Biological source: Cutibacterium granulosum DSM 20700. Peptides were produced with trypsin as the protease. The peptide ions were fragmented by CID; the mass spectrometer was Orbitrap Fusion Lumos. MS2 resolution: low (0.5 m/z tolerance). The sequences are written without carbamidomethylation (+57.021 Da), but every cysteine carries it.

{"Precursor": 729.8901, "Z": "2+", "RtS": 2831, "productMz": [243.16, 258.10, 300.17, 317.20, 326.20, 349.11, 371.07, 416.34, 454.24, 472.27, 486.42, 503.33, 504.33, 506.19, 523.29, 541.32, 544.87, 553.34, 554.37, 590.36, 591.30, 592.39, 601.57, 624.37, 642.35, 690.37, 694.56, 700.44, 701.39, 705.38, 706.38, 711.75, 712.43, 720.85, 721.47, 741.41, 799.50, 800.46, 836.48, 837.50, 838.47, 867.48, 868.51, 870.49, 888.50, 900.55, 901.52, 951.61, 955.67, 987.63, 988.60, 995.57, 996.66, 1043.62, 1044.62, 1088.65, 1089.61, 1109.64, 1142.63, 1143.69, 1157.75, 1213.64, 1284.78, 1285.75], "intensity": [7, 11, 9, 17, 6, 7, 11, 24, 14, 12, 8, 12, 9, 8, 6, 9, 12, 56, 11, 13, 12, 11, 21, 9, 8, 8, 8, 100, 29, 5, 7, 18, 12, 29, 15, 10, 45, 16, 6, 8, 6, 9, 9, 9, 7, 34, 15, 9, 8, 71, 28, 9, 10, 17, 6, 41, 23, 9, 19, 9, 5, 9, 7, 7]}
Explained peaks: b3 (258.10), y3-NH3 (300.17), y3 (317.20), y4 (416.34), b5-H2O (454.24), b5 (472.27), b6-H2O (541.32), y10 2+ (544.87), y5 (553.34), y5 iso1 (554.37), y11 2+ (601.57), b7-H2O (642.35), y13 2+ (694.56), y6 (700.44), y6 iso1 (701.39), precursor-H2O 2+ (720.85), b8-H2O (741.41), y7 (799.50), y7 iso1 (800.46), b9-H2O (888.50), y8 (900.55), y8 iso1 (901.52), y9 (987.63), y9 iso1 (988.60), b10 (1043.62), b10 iso1 (1044.62), y10 (1088.65), y10 iso1 (1089.61), b11 (1142.63), b11 iso1 (1143.69), b12 (1213.64), b13 (1284.78)
Best candidate: AGELTSTVFHVAAR 99%
Modifications: none; Molecular formula: C64H103N19O20; Calculated monoisotopic mass: 1457.7627 Da; Error: +2.0 ppm; Matched intensity: 72%; Cleavages seen: 12 of 13; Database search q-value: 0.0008; Measured neutral mass: 1457.766 Da; Peptide ends: one end was not made by the enzyme; Order not fixed by the main ion series: G2-E3